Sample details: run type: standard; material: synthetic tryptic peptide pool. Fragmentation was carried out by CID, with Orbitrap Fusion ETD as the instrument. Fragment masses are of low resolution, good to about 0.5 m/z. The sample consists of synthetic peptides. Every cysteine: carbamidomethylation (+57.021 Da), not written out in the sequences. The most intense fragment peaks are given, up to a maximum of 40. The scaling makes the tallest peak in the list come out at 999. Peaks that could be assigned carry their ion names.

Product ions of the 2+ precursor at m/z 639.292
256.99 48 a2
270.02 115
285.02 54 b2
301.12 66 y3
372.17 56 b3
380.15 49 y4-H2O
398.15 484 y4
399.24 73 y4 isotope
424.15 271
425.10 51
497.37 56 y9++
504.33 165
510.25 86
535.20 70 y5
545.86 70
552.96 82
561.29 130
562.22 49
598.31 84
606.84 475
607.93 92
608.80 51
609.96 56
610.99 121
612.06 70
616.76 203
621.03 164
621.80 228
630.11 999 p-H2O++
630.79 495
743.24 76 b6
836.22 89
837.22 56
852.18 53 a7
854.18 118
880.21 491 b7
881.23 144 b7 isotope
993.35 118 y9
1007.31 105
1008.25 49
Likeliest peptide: [Delta:H(2)C(2)]-EESNQEHPPGK
Conf.: 0.80
Measured neutral mass: 1276.569 Da